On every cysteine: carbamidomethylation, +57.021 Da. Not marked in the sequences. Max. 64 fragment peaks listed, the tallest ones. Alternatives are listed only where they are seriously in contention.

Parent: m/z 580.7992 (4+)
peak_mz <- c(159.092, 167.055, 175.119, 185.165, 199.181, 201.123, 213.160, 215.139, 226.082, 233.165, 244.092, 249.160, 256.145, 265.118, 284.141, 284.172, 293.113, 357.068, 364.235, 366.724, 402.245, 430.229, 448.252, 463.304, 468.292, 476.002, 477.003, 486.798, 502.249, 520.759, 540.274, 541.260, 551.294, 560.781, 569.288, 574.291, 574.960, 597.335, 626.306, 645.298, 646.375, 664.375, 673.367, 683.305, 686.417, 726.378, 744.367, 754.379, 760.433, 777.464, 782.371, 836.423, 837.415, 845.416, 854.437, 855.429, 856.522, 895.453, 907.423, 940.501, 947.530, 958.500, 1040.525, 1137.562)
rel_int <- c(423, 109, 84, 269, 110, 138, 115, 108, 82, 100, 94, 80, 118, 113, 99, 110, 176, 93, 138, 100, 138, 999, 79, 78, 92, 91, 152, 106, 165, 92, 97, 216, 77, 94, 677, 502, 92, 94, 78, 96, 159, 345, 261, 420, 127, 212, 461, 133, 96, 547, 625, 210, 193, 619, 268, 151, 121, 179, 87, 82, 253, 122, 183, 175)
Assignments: 284.172 = y2 +HK, 468.292 = y4 +LA, 597.335 = y5 +E, 726.378 = y6 +E, 854.437 = y7 +Q, 1040.525 = y8 +W, 520.759 = y8^2, 1137.562 = y9 +P, 569.288 = y9^2, 626.306 = y10^2 +N, 364.235 = b3 +LLH, 463.304 = b4 +V, 664.375 = b6 +SN, 777.464 = b7 +L, 836.423 = y7-H2O, 837.415 = y7-NH3, 560.781 = y9-NH3^2, 646.375 = b6-H2O, 760.433 = b7-NH3, 199.181 = a2, 159.092 = imm. W
Possible identities:
1) LLHVSNLYENPWQEELAHK | 99%
Molecular formula: C106H158N28O31
Monoisotopic mass: 2319.1648 Da
Intensity explained: 34%
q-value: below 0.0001
Probably co-isolated: KDFYEVLTWQPGEK (3+), giving 430.229 = y4, 683.305 = b5, 744.367 = y6, 782.371 = b6, 845.416 = y7, 895.453 = b7, 958.500 = y8

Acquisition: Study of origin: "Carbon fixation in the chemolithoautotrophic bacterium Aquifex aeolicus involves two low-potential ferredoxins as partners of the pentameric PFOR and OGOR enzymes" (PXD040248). This sample is of Aquifex aeolicus origin. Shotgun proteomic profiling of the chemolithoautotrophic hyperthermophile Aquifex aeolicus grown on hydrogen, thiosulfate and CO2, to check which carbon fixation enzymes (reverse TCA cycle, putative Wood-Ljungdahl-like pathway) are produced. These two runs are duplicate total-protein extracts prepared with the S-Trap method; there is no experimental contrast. The enzyme used for digestion was trypsin. Instrument: Q Exactive (fragmentation by HCD).